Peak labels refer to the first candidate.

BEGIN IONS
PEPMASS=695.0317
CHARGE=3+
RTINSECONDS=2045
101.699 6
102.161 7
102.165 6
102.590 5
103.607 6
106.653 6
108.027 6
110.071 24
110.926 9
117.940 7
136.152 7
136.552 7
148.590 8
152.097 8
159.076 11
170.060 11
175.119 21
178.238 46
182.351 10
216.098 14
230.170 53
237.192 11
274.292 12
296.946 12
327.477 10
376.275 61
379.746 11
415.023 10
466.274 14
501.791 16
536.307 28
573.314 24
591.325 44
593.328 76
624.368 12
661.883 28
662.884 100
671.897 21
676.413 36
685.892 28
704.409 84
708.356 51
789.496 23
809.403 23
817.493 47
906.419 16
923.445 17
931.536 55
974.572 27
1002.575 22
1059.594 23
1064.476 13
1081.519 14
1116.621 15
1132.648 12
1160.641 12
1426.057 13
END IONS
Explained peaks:
159.08,internal GT
216.10,internal TN
230.17,whole tag
376.28,y1
466.27,b8++
501.79,b9++
536.31,y2
573.31,b5-H2O
591.33,b5
593.33,y3
676.41,a6
704.41,b6
708.36,y4
789.50,a7
809.40,y5
817.49,b7
906.42,y6-NH3
923.45,y6
931.54,b8
974.57,a9
1002.58,b9
1059.59,b10
1081.52,y8
1132.65,a11
1160.64,b11
ID: RVYATILNAGTNTDGC[+57.0215]K[+229.1629], probability 99%
Modified residues: carbamidomethylation on C16 and a TMT 6/10/11-plex tag on K17; Calculated monoisotopic mass: 2082.0731 Da; Precursor mass error: +0.1 ppm; Protein match: Fatty acid synthase (FASN, A0ABI7YDG3)

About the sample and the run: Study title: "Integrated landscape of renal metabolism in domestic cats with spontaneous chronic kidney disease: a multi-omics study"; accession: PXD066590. Biological source: Felis catus. Sample details: material: kidney medulla. Enzymatic digestion was performed using trypsin. Instrument used: Orbitrap Fusion Lumos.